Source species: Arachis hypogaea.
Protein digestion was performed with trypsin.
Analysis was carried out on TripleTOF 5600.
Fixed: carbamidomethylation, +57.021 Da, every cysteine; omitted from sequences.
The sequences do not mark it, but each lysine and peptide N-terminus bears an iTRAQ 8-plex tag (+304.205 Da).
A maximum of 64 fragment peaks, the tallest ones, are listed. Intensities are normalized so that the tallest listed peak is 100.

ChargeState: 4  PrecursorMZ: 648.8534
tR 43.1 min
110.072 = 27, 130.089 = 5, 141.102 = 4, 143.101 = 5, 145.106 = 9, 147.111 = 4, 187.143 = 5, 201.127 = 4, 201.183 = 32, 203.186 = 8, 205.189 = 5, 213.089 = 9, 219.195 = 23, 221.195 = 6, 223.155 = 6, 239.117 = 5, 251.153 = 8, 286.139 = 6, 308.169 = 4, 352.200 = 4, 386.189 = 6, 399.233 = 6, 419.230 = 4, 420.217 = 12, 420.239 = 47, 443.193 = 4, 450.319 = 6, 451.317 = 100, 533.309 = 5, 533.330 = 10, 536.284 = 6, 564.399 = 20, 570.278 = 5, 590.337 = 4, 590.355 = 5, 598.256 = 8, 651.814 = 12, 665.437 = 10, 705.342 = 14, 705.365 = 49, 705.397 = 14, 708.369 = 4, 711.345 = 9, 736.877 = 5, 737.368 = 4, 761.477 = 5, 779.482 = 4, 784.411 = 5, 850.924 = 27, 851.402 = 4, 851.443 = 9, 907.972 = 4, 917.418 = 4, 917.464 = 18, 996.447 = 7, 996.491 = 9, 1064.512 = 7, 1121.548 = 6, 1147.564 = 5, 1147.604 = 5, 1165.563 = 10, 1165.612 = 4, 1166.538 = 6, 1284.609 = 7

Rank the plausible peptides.
DIGDPDFTHIGIDINTLK
P(correct): 0.99

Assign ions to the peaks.
110.072	immonium H
286.139	int IGD
308.169	int HIG
420.239	b1
451.317	y1
533.330	b2
564.399	y2
590.337	b3
598.256	int PDFTH
651.814	b9^2
665.437	y3
705.365	b4
708.369	b10^2
711.345	int PDFTHI
736.877	b11^2
761.477	y4-H2O
779.482	y4
784.411	b5-H2O
850.924	b13^2
917.464	b6
1064.512	b7
1147.564	b8-H2O
1165.563	b8
1284.609	b9-H2O